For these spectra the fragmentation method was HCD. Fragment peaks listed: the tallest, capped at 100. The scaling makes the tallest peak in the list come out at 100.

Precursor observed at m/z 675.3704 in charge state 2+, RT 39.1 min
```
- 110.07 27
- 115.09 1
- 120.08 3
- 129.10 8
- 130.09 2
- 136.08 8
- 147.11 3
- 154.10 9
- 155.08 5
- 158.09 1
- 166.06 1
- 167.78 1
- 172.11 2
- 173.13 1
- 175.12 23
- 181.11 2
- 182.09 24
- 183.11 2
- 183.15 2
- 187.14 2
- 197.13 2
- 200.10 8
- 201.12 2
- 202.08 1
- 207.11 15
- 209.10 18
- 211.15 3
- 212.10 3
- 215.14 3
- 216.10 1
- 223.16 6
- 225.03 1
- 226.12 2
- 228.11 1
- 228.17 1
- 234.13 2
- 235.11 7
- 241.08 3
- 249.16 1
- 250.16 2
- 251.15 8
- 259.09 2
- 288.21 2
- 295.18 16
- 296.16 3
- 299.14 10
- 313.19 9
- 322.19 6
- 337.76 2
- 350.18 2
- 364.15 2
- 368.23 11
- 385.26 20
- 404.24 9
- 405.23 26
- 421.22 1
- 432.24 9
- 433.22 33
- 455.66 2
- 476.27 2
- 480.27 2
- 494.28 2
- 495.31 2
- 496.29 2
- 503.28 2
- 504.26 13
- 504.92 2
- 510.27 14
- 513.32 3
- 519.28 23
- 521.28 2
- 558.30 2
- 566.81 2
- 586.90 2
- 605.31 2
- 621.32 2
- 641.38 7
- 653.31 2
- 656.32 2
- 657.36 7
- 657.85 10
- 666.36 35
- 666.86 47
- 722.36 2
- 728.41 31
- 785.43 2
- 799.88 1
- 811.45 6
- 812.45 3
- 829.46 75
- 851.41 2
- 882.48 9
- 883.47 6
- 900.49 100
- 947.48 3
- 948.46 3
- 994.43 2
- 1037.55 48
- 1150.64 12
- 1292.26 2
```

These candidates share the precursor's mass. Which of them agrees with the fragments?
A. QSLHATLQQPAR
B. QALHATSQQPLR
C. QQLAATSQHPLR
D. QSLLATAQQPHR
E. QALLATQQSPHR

B, that is, QALHATSQQPLR. Matching the b and y ions to the spectrum gives 3 for A, 14 for B, 3 for C, 2 for D and 6 for E.

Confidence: very high, 99%
Assignments:
mz,ion
110.07,H immonium
158.09,y1-NH3
172.11,a2
175.12,y1
181.11,HA-CO internal
182.09,b2-H2O
183.15,PL-CO internal
200.10,b2
209.10,HA internal
211.15,PL internal
216.10,SQ internal
223.16,LH-CO internal
226.12,QP internal
251.15,LH internal
288.21,y2
295.18,b3-H2O
296.16,b3-NH3
313.19,b3
322.19,ALH internal
368.23,y3-NH3
385.26,y3
432.24,b4-H2O
433.22,b4-NH3
495.31,y4-H2O
496.29,y4-NH3
503.28,b5-H2O
504.26,b5-NH3
510.27,y9-H2O++
513.32,y4
519.28,y9++
521.28,b5
566.81,y10-H2O++
605.31,b6-NH3
641.38,y5
666.36,parent-H2O++
666.86,parent-NH3++
728.41,y6
811.45,y7-H2O
829.46,y7
882.48,y8-H2O
883.47,y8-NH3
900.49,y8
947.48,b9-H2O
948.46,b9-NH3
1037.55,y9
1150.64,y10